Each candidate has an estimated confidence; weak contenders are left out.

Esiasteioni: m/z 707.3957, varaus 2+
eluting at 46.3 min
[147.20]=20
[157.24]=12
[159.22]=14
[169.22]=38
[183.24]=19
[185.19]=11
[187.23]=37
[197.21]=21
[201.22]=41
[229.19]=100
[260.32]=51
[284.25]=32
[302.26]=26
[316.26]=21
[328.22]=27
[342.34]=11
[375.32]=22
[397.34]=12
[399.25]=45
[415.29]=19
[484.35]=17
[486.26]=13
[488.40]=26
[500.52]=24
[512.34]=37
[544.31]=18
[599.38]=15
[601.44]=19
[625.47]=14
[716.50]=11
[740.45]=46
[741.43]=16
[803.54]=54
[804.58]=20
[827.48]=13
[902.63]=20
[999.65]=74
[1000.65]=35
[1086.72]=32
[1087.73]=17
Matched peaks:
m/z 147.20: y1
m/z 201.22: a2
m/z 229.19: b2
m/z 260.32: y2
m/z 328.22: b3
m/z 375.32: y3
m/z 397.34: b4-18
m/z 415.29: b4
m/z 484.35: a5
m/z 488.40: y4
m/z 500.52: y9^2+
m/z 512.34: b5
m/z 601.44: y5
m/z 716.50: y6
m/z 803.54: y7
m/z 804.58: y7 isotope
m/z 902.63: y8
m/z 999.65: y9
m/z 1000.65: y9 isotope
m/z 1086.72: y10
m/z 1087.73: y10 isotope
Peptide: LDVSPVSDIIDIK (almost certain, 99%)
Chemical formula: C63H108N14O22 | Cleavages seen: 11 of 12 | Protein: Electron transfer flavoprotein subunit alpha (551710, A0A7M7RA70) | Protein positions: 129-141 | Order taken from the database: L1-D2

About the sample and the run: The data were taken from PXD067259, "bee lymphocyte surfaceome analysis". Sample: Apis mellifera. The sample: material: hemocytes; extract: cell-surface tryptic shaving peptides. Protease: trypsin. For these measurements the instrument was Orbitrap Exploris 240 and fragmentation was done by HCD. Fragment tolerance: 0.5 m/z.